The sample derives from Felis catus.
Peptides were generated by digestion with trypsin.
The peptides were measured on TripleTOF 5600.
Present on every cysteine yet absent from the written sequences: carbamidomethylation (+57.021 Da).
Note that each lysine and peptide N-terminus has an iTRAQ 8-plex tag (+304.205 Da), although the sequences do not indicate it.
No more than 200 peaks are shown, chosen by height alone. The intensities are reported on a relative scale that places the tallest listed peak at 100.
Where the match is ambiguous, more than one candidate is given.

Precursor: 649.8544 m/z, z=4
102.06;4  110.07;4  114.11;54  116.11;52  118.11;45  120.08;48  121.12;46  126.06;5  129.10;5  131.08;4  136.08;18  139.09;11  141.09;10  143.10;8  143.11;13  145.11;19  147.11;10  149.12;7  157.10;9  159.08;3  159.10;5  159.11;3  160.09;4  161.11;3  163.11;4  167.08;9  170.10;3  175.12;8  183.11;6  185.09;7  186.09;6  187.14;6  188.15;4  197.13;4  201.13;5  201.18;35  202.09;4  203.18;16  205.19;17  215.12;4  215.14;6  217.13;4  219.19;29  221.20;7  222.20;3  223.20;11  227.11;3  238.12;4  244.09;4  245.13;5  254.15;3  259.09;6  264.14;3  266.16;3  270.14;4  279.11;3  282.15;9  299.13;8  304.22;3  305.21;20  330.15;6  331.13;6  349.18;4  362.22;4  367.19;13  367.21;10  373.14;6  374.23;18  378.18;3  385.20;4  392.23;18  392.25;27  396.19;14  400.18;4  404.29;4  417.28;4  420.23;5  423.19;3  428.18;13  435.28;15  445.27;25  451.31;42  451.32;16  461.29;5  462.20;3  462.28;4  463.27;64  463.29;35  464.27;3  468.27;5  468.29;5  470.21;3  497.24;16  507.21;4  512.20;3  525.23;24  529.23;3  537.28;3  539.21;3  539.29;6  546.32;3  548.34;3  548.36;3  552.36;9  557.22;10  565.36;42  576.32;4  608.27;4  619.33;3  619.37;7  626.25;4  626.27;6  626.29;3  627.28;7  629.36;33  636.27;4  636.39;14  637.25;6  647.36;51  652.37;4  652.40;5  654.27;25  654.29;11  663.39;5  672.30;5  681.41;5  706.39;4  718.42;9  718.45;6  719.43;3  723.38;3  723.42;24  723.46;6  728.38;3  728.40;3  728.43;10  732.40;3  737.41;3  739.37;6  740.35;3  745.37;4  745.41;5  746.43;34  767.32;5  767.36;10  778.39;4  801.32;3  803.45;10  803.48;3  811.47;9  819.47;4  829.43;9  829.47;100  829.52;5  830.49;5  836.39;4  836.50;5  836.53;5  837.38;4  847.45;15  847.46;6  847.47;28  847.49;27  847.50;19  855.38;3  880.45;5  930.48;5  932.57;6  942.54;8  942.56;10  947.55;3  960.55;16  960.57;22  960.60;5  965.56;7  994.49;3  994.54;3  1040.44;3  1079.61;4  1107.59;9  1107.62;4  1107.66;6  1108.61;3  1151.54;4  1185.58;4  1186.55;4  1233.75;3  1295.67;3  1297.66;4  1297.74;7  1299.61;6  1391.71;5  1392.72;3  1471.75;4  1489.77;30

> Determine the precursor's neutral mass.
M = (m/z − 1.00728) × 4 = 2595.388 Da.

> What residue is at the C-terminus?
Lysine, written K.

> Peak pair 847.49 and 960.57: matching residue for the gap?
The distance between the peaks is 113.08, which fits the residue mass of leucine or isoleucine (L/I), 113.08.

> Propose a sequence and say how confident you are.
{"SAPSVTLFPPSNEELSANK": "firm, 99%"}

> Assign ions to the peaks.
102.06 is immonium E, 114.11 is reporter ion, 116.11 is reporter ion, 118.11 is reporter ion, 121.12 is reporter ion, 282.15 is internal PPS, 362.22 is y4^2, 392.25 is b1, 435.28 is a2, 445.27 is b2-H2O, 451.32 is y1, 463.27 is b2, 525.23 is internal PPSNE, 539.29 is y7-NH3^2, 548.34 is y2-NH3, 557.22 is internal PSNEE, 565.36 is y2, 619.37 is y3-NH3, 629.36 is b4-H2O, 636.39 is y3, 647.36 is b4, 654.27 is internal PPSNEE, 706.39 is y4-NH3, 723.42 is y4, 728.43 is b5-H2O, 746.43 is b5, 819.47 is y5-NH3, 829.47 is b6-H2O, 836.53 is y5, 847.49 is b6, 932.57 is a7, 942.56 is b7-H2O, 947.55 is y6-H2O, 960.57 is b7, 965.56 is y6, 1107.62 is b8, 1295.67 is y9, 1471.75 is y11-H2O, 1489.77 is y11